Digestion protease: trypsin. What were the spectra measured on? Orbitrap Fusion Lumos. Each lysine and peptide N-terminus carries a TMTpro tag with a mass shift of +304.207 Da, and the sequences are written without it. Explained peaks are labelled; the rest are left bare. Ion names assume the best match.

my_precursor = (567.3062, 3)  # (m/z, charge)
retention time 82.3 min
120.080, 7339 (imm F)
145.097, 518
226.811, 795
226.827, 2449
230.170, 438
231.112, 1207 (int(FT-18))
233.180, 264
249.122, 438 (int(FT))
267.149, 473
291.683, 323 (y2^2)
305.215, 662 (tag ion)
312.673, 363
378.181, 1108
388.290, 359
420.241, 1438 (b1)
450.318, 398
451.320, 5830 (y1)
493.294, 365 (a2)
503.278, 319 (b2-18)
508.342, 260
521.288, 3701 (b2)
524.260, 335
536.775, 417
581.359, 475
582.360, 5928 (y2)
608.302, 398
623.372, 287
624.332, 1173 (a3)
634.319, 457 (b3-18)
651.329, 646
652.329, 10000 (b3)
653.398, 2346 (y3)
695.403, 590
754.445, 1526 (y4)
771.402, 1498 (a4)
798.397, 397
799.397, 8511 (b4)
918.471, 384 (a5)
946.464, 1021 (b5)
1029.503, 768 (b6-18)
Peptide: DTMFFTAMK - firm
Formula: C65[13C]14H124N12[15N]4O20S2 | Calculated monoisotopic mass: 1698.8970 Da | Mass error: -0.2 ppm | Bond coverage: 8 of 8 | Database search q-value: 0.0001 | Residues whose order the peaks leave open: none